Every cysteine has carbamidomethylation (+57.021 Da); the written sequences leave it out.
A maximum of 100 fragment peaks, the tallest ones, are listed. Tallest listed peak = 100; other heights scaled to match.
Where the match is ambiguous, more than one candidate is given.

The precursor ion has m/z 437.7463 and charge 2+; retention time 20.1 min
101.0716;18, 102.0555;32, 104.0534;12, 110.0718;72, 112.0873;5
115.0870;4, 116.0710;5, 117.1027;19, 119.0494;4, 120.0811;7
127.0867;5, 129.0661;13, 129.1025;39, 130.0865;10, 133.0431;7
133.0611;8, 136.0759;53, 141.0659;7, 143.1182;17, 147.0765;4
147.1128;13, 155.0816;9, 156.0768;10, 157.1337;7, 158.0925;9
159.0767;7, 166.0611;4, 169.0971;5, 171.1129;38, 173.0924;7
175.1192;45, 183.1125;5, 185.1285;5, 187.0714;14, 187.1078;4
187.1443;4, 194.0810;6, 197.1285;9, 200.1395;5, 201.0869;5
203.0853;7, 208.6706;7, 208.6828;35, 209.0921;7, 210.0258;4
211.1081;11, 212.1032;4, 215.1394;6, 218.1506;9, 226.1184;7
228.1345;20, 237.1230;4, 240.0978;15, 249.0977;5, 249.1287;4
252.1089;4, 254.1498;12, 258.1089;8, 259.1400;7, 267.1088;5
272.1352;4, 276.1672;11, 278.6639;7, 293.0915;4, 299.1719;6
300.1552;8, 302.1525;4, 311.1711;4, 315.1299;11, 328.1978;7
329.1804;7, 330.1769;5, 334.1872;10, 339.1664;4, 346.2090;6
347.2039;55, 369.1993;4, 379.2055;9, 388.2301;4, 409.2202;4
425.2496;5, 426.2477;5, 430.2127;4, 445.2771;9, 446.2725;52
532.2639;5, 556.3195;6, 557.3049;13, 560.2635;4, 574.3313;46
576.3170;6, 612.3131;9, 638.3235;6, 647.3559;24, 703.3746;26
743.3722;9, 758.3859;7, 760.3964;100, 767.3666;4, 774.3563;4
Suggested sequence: VQAMVQAK
Confidence in the match: 90%
Mods: none | Elemental formula: C37H67N11O11S | Theoretical neutral mass: 873.4742 Da | Mass error: +4.4 ppm | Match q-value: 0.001 | Precursor neutral mass: 873.478 Da | Residues whose order the peaks leave open: V1-Q2
What each peak is: immonium Q at 101.0716, immonium M at 104.0534, y_1-H2O at 129.1025, y_1-NH3 at 130.0865, y_1 at 147.1128, a_2 at 200.1395, b_2-NH3 at 211.1081, y_2 at 218.1506, b_2 at 228.1345, b_3 at 299.1719, y_3-H2O at 328.1978, y_3-NH3 at 329.1804, y_3 at 346.2090, b_4 at 430.2127, y_4 at 445.2771, y_5 at 576.3170, y_6 at 647.3559, y_7-NH3 at 758.3859
Further peaks fit a co-eluting peptide: LGEQVATR (2+, m/z 437.24): b_2 at 171.1129, y_1 at 175.1192, y_2 at 276.1672, b_3 at 300.1552, y_3 at 347.2039, y_4 at 446.2725, y_5 at 574.3313, y_6 at 703.3746, y_7 at 760.3964

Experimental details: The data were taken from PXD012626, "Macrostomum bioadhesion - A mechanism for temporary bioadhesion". organism=Macrostomum lignano. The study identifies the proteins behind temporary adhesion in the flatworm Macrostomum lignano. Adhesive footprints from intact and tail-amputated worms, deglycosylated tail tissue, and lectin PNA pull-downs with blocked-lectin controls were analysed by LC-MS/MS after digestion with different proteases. Proteolytic enzyme: trypsin. MS/MS on Q Exactive, fragmentation by HCD.